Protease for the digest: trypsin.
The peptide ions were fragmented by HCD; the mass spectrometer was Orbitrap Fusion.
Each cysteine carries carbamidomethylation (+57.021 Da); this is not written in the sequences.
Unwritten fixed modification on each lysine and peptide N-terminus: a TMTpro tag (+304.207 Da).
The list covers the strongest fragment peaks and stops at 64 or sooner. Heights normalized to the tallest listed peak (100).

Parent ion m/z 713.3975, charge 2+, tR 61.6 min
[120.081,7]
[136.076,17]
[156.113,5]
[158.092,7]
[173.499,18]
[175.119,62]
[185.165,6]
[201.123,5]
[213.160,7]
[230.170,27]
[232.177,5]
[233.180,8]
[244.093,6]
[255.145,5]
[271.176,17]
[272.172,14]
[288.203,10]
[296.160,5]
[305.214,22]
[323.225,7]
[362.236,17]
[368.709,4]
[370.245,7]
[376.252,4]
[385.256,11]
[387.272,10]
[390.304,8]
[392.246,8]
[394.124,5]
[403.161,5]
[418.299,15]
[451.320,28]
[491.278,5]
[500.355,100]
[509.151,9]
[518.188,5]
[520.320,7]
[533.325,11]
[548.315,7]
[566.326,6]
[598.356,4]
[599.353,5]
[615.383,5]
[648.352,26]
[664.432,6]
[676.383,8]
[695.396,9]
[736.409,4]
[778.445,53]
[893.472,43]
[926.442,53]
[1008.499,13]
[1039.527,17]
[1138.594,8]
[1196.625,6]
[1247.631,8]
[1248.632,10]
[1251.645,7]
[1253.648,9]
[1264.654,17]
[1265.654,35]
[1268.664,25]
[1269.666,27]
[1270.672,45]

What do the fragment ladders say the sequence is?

A neutral mass of 1424.780 Da follows from the precursor at m/z 713.3975 with charge 2+.

y-ion series, C-terminus onward, starting at 19.018 (water plus a proton):
y1 175.119: +156.101 = R
y2 288.203: +113.084 = L/I
y3 387.272: +99.069 = V
y4 500.355: +113.083 = L/I
y5 615.383: +115.028 = D
y6 778.445: +163.062 = Y
y7 893.472: +115.027 = D
y8 1008.499: +115.027 = D
What is left from the last y ion to MH+: 417.29 = L/I with the terminal +304.21

b ions: N-terminus first, starting mass one proton (1.007):
b1 418.299: +417.292 = L/I with the terminal +304.21
b2 533.325: +115.026 = D
b3 648.352: +115.027 = D
b5 926.442: +278.090 = maybe D + Y, or F + M, or M + M(+15.99); order not shown
b6 1039.527: +113.085 = L/I
b7 1138.594: +99.067 = V
The last b ion falls 269.18 short of MH+ minus water, which corresponds to maybe L/I + R; order not shown

This spectrum was matched to IDDYDIVIR, which has a computed mass of 1424.784 Da. The masses do not tell L from I, so that choice is not read from the ladders.

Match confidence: confident
Peak assignments: 500.355 y4, 175.119 y1, 926.442 b5, 778.445 y6, 893.472 y7, 648.352 b3, 305.214 intact tag, 1039.527 b6, 136.076 immonium Y, 271.176 y2-NH3, 418.299 b1, 1008.499 y8, 533.325 b2, 387.272 y3, 288.203 y2, 509.151 int DDYD, 390.304 a1, 1138.594 b7, 158.092 y1-NH3, 213.160 int IV, 370.245 y3-NH3, 185.165 int IV-CO, 615.383 y5, 394.124 int DDY, 598.356 y5-NH3